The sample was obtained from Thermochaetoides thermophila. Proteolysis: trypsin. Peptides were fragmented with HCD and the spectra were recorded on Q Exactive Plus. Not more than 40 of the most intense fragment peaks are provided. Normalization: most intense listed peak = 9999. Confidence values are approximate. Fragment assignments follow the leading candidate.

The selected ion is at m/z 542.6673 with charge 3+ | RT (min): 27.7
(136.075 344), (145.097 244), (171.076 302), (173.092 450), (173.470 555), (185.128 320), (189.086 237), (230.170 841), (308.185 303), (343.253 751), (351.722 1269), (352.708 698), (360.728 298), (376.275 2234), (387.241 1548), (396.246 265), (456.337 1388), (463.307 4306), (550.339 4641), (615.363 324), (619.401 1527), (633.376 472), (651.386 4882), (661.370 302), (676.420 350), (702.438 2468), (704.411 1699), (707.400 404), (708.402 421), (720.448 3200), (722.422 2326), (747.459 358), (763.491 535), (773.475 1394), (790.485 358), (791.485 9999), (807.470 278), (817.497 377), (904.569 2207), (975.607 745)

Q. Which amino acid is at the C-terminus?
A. Lysine, i.e. K.

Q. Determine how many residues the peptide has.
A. Number of residues: 11.

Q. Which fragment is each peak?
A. 136.08 = Imm-Y | 145.10 = internal-TA-CO | 171.08 = internal-TS-H2O | 173.09 = internal-TA | 185.13 = internal-AL | 189.09 = internal-TS | 230.17 = whole tag | 343.25 = b1 | 352.71 = y5-H2O²⁺ | 376.28 = y1 | 456.34 = b2 | 463.31 = y2 | 550.34 = y3 | 619.40 = b3 | 633.38 = y4-H2O | 651.39 = y4 | 702.44 = b4-H2O | 704.41 = y5-H2O | 720.45 = b4 | 722.42 = y5 | 763.49 = a5 | 773.48 = b5-H2O | 791.49 = b5 | 817.50 = y6-H2O | 904.57 = b6 | 975.61 = b7

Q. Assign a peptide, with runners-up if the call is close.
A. [+229.1629]-IIYTALATSSK[+229.1629] (very strong, 99%)

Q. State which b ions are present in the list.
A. b1, b2, b3, b4, b5, b6 and b7.

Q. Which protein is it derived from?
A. Signal recognition particle subunit SRP68 (CTHT_0033730, G0S5V2, Chaetomium thermophilum), residues 165 to 175.

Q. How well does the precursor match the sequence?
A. Using the theoretical m/z of 542.6675, one obtains an error of -0.3 ppm.